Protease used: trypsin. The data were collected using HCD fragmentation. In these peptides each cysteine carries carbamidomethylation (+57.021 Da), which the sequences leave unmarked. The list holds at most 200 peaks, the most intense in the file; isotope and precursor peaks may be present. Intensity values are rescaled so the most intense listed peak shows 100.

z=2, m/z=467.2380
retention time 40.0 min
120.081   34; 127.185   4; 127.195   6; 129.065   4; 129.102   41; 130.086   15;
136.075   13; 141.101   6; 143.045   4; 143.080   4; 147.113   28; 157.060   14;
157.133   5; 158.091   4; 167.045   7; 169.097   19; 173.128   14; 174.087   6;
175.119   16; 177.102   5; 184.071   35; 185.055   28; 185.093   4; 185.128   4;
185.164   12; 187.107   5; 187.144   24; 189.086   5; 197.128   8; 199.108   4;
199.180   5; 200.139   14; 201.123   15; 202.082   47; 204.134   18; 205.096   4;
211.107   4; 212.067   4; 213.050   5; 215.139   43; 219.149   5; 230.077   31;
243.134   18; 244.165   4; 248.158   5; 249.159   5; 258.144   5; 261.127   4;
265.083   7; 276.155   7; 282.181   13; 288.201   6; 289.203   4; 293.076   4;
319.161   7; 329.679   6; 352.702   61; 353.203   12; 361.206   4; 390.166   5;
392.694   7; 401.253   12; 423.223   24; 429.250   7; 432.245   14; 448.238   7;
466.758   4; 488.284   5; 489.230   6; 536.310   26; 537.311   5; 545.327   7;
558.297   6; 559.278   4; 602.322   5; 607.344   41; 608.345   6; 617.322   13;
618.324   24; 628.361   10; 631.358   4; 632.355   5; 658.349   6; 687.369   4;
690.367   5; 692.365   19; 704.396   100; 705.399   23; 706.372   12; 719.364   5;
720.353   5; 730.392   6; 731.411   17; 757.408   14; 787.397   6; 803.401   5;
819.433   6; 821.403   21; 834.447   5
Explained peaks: 120.08 [immonium F], 129.10 [y1-H2O+], 130.09 [y1-NH3+], 147.11 [y1+], 202.08 [a2+], 212.07 [b2-H2O+], 213.05 [b2-NH3+], 230.08 [b2+], 258.14 [y2-H2O+], 276.16 [y2+], 282.18 [int. PAL], 352.70 [y6++], 353.20 [y6++ iso1], 423.22 [y3+], 429.25 [int. PALF], 536.31 [y4+], 537.31 [y4+ iso1], 607.34 [y5+], 608.35 [y5+ iso1], 687.37 [y6-NH3+], 704.40 [y6+], 705.40 [y6+ iso1]
Match: NDPALFEK
Certainty: high, 99%
Chemical formula: C42H64N10O14
Calculated mass: 932.4603 Da
Explained intensity: 43%
Backbone bonds with an ion: 6 of 7
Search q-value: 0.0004